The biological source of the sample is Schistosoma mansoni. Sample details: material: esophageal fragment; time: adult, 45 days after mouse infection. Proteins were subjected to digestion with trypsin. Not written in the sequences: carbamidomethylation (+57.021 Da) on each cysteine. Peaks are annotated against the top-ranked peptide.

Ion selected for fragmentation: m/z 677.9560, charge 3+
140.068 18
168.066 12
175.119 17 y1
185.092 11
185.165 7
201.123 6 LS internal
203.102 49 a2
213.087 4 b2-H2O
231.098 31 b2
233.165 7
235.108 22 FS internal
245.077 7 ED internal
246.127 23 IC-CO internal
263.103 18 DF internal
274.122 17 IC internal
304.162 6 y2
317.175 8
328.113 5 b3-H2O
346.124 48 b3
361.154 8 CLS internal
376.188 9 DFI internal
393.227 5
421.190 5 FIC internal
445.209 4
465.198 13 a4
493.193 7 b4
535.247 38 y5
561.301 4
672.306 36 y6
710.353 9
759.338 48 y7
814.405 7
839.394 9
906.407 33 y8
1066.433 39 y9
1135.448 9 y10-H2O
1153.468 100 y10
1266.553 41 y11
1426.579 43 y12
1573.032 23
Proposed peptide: TEDFICLSCFSHGSSER
Probability correct: 99%
Modified residues: only the fixed ones
Elemental formula: C84H126N24O31S2
Error: -0.0 ppm
Matched intensity: 85%
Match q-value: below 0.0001